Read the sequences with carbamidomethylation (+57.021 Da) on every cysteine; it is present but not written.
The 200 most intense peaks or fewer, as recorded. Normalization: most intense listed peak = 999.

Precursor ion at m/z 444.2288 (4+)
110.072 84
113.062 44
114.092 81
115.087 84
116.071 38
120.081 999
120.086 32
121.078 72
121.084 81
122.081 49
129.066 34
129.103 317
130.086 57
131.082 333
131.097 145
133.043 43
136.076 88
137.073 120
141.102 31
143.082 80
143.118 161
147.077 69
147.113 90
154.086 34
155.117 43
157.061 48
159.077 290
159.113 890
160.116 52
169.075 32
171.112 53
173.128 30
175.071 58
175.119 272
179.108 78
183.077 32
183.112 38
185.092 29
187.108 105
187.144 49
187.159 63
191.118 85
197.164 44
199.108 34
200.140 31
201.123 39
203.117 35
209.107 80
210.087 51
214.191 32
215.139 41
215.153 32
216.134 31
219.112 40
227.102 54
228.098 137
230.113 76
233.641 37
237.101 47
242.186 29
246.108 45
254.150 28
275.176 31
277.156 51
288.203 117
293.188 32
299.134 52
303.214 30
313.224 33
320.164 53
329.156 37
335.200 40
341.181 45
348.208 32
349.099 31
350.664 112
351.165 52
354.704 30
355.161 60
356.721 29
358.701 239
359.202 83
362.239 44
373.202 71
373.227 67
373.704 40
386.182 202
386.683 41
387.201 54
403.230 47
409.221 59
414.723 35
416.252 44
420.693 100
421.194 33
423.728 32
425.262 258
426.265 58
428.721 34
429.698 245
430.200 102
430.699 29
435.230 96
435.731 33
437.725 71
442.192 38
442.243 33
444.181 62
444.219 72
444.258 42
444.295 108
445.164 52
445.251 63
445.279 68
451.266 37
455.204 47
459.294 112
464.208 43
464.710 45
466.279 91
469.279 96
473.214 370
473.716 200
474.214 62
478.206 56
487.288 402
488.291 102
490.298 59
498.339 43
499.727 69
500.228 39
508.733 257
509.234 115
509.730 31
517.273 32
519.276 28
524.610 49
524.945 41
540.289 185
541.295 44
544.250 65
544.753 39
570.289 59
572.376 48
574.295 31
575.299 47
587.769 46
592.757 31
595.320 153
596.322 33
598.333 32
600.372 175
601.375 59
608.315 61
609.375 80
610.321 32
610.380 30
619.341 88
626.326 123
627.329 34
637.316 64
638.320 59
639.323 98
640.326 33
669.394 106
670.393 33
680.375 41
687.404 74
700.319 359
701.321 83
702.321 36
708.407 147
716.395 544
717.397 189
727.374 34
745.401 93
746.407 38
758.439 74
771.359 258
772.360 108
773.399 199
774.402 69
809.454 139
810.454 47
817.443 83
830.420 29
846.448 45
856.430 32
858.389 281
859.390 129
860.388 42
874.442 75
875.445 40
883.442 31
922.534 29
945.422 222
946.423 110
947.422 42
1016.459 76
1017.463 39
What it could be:
  KLSSALSAASSACDHIR: firm
Precursor error: +1.2 ppm
Intensity explained: 38%
Backbone bonds with an ion: 14 of 16
Order taken from the database: K1-L2
Fragment matches: 175.119 is y1; 288.203 is y2; 425.262 is y3; 540.289 is y4; 700.319 is y5; 350.664 is y5++; 771.359 is y6; 386.182 is y6++; 858.389 is y7; 429.698 is y7++; 945.422 is y8; 473.214 is y8++; 1016.459 is y9; 508.733 is y9++; 544.250 is y10++; 587.769 is y11++; 242.186 is b2; 416.252 is b4; 487.288 is b5; 600.372 is b6; 687.404 is b7; 758.439 is b8; 420.693 is y7-H2O++; 464.208 is y8-H2O++; 499.727 is y9-H2O++; 469.279 is b5-H2O; 669.394 is b7-H2O; 335.200 is b7-H2O++; 214.191 is a2; 459.294 is a5; 572.376 is a6; 228.098 is int(SSA-H2O); 230.113 is int(SAA); 246.108 is int(SSA); 110.072 is Imm-H; 133.043 is Imm-C(cam); 351.165 is y5++ iso1; 386.683 is y6++ iso1; 421.194 is y7-H2O++ iso1; 426.265 is y3 iso1; 430.200 is y7++ iso1; 430.699 is y7++ iso2; 464.710 is y8-H2O++ iso1; 473.716 is y8++ iso1; 474.214 is y8++ iso2; 488.291 is b5 iso1; 500.228 is y9-H2O++ iso1; 509.234 is y9++ iso1; 509.730 is y9++ iso2; 541.295 is y4 iso1; 544.753 is y10++ iso1; 601.375 is b6 iso1; 670.393 is b7-H2O iso1; 701.321 is y5 iso1; 702.321 is y5 iso2; 772.360 is y6 iso1; 859.390 is y7 iso1; 860.388 is y7 iso2; 946.423 is y8 iso1; 947.422 is y8 iso2; 1017.463 is y9 iso1

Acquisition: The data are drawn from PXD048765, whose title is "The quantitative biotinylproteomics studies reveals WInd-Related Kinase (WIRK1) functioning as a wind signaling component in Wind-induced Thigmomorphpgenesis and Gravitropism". The analysed material came from Arabidopsis thaliana. Mass spectrometer used: Orbitrap Fusion Lumos.